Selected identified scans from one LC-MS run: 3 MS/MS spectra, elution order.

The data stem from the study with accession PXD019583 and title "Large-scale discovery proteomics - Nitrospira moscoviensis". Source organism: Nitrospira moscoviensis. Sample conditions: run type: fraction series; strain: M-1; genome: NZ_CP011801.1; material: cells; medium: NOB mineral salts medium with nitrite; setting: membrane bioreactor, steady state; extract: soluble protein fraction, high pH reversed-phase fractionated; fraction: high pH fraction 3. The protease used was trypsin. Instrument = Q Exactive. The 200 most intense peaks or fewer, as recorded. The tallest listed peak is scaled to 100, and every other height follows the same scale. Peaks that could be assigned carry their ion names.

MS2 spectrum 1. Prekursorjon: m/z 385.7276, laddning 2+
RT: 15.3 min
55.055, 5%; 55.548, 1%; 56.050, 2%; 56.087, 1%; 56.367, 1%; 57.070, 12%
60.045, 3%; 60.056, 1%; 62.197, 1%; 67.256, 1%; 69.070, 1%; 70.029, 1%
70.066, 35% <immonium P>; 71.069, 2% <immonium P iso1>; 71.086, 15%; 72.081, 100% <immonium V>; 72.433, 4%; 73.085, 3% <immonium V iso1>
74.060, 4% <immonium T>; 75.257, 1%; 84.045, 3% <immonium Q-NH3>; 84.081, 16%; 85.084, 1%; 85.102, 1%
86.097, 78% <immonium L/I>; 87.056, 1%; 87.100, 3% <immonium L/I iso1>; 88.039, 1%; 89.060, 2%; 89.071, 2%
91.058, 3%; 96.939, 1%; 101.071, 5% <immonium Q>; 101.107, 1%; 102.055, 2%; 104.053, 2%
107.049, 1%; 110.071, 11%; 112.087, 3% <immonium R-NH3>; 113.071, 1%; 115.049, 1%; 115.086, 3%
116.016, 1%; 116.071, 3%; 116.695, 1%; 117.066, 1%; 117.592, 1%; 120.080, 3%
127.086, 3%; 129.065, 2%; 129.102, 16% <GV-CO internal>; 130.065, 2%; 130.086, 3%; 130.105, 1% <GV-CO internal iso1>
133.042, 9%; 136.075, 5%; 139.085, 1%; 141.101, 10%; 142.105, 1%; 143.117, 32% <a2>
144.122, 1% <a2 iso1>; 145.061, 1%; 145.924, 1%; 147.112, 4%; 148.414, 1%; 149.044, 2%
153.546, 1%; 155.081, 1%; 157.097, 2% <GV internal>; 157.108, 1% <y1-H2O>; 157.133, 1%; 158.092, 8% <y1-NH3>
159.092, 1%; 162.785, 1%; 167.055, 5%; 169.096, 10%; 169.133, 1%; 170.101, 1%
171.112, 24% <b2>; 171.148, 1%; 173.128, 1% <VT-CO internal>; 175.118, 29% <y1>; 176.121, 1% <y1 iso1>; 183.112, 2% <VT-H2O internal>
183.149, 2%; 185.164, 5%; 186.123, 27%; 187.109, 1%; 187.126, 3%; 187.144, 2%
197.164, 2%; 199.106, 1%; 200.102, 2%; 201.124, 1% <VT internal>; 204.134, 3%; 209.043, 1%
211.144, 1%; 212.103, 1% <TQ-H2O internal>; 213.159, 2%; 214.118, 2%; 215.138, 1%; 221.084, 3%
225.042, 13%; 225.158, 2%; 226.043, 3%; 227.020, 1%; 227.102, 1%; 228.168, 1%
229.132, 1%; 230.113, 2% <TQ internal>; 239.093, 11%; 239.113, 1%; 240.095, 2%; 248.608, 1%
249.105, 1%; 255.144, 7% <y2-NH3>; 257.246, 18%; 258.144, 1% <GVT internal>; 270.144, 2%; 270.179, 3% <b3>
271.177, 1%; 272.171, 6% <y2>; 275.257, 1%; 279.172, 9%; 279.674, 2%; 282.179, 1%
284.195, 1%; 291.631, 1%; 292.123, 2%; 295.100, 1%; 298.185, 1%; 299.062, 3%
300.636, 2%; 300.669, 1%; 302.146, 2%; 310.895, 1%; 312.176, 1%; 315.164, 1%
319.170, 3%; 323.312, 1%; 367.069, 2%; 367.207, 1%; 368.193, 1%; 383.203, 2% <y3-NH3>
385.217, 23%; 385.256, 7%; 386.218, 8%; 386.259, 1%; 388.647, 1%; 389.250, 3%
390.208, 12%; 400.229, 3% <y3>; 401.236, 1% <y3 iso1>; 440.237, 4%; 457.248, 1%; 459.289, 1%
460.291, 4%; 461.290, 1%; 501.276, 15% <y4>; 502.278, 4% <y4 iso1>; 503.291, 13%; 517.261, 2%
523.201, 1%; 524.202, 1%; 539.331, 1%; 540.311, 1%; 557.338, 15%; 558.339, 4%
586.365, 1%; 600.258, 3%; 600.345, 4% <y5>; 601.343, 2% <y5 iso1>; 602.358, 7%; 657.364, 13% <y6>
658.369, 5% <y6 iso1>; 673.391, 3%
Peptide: LGVTQPR (99%)
Elemental formula: C33H59N11O10
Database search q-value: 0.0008

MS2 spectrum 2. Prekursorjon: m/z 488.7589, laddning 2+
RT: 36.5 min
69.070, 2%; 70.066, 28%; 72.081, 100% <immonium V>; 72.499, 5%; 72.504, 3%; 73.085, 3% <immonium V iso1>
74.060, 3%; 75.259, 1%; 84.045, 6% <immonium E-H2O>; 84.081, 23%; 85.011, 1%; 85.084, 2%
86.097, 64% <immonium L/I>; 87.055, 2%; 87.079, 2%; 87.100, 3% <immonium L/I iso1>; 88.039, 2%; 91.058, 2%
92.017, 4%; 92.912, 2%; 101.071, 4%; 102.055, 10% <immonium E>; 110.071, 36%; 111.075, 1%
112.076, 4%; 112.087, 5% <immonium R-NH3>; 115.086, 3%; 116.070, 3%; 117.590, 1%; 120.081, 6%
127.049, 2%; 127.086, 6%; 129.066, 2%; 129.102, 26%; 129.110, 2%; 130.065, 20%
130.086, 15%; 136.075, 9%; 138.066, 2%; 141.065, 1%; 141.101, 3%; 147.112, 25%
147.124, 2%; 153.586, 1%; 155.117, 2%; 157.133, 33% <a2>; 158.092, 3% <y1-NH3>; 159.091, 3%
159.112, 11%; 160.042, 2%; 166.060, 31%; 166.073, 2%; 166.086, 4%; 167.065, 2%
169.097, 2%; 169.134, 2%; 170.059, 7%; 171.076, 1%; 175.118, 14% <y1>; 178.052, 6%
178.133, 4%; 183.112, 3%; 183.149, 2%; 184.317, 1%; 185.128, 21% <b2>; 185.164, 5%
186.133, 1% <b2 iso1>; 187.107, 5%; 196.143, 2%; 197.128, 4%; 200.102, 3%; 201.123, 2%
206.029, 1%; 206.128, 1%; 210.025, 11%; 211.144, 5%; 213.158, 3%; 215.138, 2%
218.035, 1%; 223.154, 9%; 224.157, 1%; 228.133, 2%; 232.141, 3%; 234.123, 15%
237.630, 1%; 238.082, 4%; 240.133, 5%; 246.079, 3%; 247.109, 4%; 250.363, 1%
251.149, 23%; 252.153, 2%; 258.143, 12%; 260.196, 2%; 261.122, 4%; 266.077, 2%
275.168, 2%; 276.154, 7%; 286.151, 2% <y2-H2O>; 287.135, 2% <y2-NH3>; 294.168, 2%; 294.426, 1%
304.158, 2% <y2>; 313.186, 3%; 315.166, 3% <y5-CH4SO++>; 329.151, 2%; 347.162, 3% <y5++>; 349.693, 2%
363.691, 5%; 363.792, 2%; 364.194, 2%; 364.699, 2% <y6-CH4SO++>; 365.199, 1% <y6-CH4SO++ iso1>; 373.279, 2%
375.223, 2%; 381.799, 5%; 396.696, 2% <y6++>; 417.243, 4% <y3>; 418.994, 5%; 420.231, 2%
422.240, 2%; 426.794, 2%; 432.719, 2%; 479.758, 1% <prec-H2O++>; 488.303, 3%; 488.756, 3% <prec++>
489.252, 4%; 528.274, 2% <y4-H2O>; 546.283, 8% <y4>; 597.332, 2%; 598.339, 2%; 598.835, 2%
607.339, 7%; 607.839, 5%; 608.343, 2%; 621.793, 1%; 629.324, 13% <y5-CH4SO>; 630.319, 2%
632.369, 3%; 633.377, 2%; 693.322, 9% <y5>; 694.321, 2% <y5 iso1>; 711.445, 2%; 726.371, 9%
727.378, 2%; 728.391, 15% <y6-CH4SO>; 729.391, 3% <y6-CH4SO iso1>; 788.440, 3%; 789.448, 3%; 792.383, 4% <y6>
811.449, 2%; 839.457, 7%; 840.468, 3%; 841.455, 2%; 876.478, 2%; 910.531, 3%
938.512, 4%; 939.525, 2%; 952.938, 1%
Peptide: ALVM[+15.9949]ELER (99%)
Elemental formula: C41H73N11O14S
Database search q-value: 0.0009

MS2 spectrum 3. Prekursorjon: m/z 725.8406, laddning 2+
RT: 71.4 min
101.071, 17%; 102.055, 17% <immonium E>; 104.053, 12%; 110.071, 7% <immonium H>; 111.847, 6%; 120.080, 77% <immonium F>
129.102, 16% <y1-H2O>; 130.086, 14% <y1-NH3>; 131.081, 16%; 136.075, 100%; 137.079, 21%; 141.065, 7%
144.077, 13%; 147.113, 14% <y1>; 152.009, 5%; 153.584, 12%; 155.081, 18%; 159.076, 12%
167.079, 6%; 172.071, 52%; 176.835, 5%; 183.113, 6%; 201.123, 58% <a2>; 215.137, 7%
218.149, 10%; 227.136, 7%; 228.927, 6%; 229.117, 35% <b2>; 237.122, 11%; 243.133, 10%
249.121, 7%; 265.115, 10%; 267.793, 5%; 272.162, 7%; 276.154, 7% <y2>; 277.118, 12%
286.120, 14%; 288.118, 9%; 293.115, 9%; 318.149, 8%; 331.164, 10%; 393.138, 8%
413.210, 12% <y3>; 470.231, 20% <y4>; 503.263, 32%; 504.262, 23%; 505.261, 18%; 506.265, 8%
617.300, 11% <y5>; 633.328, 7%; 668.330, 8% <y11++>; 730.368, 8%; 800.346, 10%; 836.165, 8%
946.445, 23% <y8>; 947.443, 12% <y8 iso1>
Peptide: DLFESELFGHEK (99%)
Elemental formula: C66H95N15O22
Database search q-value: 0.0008